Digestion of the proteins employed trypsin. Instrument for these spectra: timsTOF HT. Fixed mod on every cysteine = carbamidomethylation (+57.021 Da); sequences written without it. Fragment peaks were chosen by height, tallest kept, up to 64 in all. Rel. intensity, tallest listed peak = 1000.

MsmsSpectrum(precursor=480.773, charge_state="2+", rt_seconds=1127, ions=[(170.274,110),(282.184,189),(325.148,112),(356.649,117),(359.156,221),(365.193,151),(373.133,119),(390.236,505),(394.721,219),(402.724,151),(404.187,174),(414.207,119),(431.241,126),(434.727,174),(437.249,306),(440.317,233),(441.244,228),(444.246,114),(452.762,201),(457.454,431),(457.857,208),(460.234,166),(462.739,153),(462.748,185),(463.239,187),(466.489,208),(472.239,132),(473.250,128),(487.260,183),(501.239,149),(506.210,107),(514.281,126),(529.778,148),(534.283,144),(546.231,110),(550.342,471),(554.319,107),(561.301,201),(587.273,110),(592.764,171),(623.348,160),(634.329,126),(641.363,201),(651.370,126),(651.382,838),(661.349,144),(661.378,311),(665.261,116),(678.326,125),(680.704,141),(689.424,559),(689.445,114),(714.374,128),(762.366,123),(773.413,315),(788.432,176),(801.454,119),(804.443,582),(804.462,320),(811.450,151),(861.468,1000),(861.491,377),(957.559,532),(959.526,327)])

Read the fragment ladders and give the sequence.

The neutral mass of the precursor (m/z 480.773, 2+) is 959.531 Da.

From a start of water plus a proton (19.018), the y ions read from the C-terminal end:
y? 390.236: +371.218 = an unassigned stretch
y? 689.424: +299.188 = an unassigned stretch
y? 804.443: +115.019 = D
y? 861.468: +57.025 = G
Taking the last y ion from MH+ leaves 99.07 = V

The b series is read from the N-terminus and starts from a proton (1.007):
b? 359.156: +358.149 = an unassigned stretch
b? 472.239: +113.083 = L/I

The complement of y 689.424 lies 87.03 from b 359.156: S
The complement of y 390.236 lies 99.07 from b 472.239: V

What the steps support is VGDSLV[gap 371.218]; they leave the rest open. L is written for L/I.

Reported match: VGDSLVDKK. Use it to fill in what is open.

371.218 Da is DKK, whose residues add up to 371.217.
Whole peptide: calculated 959.529 Da, measured 959.531.

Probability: 0.99
Peaks accounted for: 390.236: y3, 689.424: y6, 804.443: y7, 402.724: y7++, 861.468: y8, 431.241: y8++, 359.156: b4, 472.239: b5, 444.246: a5